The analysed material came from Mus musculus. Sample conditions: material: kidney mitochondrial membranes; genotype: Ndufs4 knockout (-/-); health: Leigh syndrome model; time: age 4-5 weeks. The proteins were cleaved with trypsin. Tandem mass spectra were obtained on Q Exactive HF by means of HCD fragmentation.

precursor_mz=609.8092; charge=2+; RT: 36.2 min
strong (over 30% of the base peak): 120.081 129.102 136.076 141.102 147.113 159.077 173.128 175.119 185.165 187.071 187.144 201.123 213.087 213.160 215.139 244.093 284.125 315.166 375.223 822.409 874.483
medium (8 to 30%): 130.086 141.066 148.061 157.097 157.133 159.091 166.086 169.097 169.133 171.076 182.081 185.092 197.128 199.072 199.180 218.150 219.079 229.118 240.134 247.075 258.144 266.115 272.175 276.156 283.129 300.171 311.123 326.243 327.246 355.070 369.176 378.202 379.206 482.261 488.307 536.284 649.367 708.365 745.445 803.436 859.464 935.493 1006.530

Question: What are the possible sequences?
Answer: DPAINEYLQR
ID confidence: very strong, 99%

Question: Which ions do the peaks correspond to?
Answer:
136.08	imm(Y)
175.12	y1
185.09	a2
213.09	b2
266.12	b3-H2O
284.13	b3
708.37	y5
822.41	y6
935.49	y7
1006.53	y8

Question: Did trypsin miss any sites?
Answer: No.